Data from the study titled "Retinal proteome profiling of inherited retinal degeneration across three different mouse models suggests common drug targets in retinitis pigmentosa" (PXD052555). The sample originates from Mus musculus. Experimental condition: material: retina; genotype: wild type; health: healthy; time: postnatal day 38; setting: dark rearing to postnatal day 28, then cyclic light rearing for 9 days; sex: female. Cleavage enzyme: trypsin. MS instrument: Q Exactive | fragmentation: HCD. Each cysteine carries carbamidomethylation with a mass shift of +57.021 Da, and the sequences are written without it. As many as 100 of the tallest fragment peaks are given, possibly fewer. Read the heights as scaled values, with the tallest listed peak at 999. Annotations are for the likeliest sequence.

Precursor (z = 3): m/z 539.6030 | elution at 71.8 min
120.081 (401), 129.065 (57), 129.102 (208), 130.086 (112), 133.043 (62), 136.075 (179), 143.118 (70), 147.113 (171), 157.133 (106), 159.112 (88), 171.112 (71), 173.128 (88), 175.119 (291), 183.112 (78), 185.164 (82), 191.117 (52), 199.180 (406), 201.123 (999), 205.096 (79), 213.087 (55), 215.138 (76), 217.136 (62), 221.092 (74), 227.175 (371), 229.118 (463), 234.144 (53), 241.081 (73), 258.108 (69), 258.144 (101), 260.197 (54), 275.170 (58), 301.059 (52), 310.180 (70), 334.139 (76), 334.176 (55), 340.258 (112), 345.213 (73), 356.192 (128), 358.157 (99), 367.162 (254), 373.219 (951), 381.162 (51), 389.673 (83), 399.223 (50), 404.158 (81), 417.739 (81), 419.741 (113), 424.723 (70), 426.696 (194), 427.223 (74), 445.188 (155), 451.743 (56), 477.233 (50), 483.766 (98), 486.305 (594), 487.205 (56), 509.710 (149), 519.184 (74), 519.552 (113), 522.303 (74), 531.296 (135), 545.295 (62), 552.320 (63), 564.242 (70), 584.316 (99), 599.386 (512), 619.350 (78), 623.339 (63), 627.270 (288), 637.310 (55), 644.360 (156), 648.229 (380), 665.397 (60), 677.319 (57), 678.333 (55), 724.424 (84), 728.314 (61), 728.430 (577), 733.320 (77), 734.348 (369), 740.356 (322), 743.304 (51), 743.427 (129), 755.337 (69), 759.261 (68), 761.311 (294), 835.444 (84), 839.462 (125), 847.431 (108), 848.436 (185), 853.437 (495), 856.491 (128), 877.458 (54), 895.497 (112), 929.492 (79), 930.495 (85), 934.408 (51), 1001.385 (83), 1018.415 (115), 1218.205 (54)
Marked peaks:
373.219 y3
486.305 y4
728.430 y6
599.386 y5
648.229 b5
761.311 b6
175.119 y1
445.188 b7^2+
509.710 b8^2+
856.491 y7
356.192 y3-NH3
839.462 y7-NH3
1018.415 b8
419.741 y7-H2O^2+
1001.385 b8-NH3
404.158 b3
733.320 a6
519.184 b4
133.043 a1
743.304 b6-H2O
381.162 b6^2+
Best match: CDKDEIQEILPTR
Est. probability: 99%
Modifications: only the fixed ones
Chemical formula: C67H113N19O25S
Theoretical neutral mass: 1615.7876 Da
Mass error: -0.2 ppm
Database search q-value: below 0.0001
Protein match: Rod cGMP-specific 3',5'-cyclic phosphodiesterase subunit beta (Pde6b, P23440)
Residues whose order the peaks leave open: C1-K3, P11-T12